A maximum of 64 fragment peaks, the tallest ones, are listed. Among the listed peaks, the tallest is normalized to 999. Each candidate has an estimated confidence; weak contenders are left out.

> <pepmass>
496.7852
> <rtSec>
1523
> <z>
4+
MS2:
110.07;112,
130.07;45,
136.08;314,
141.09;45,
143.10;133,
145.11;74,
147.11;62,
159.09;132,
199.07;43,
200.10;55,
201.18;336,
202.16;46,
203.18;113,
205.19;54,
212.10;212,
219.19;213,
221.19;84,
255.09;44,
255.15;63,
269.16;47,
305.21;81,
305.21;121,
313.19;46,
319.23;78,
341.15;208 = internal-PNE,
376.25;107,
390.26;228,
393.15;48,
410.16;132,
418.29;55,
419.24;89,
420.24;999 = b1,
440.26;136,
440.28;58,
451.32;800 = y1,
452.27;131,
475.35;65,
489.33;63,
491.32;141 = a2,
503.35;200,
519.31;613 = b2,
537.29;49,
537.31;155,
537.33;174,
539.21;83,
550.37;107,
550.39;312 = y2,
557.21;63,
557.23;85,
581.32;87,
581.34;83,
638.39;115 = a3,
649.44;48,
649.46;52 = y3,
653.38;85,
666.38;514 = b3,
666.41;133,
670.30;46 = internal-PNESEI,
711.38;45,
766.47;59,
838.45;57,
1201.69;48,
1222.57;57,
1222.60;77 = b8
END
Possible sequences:
1) (+304.21)-DVFPNESEIVVK(+304.21) (confidence 99%)
PTMs: an iTRAQ 8-plex tag on the N-terminus and an iTRAQ 8-plex tag on K12
Calculated monoisotopic mass: 1983.1138 Da
Mass error: -1.1 ppm
Bond coverage: 7 of 11
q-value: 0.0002
Neutral mass: 1983.112 Da

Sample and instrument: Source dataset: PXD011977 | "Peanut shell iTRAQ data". This one is from Arachis hypogaea. Experimental condition: run type: fraction series; material: shell; extract: high-pH reversed-phase peptide fraction; itraq channels: mixed treatment conditions. The proteins underwent trypsin digestion. What were the spectra measured on? TripleTOF 5600.